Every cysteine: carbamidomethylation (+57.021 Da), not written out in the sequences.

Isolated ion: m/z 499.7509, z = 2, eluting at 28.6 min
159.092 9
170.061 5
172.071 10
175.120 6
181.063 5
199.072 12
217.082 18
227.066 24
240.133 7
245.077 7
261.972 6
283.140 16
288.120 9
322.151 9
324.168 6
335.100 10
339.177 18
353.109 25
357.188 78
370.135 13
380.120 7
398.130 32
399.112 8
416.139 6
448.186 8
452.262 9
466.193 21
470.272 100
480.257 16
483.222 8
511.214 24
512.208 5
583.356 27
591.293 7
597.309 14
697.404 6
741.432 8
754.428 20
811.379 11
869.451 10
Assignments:
  357.188 y_3 +GH(ox)K
  470.272 y_4 +L
  583.356 y_5 +I
  697.404 y_6 +N
  754.428 y_7 +G
  869.451 y_8 +D
  245.077 b_2 +ED
  416.139 b_4 +GN
  283.140 y_2-NH3
  339.177 y_3-H2O
  452.262 y_4-H2O
  227.066 b_2-H2O
  398.130 b_4-H2O
  399.112 b_4-NH3
  511.214 b_5-H2O
  217.082 a_2
  172.071 internal GN
  324.168 internal LGH(ox)
Plausible peptides:
  EDGNILGH(ox)K (about even)
Observed mass: 997.487 Da

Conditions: Organism(s): Rattus rattus. Recorded for this sample: treatment: vehicle (DMSO). Digestion protease: trypsin. The spectra come from LTQ Orbitrap Elite, and fragmentation was by HCD.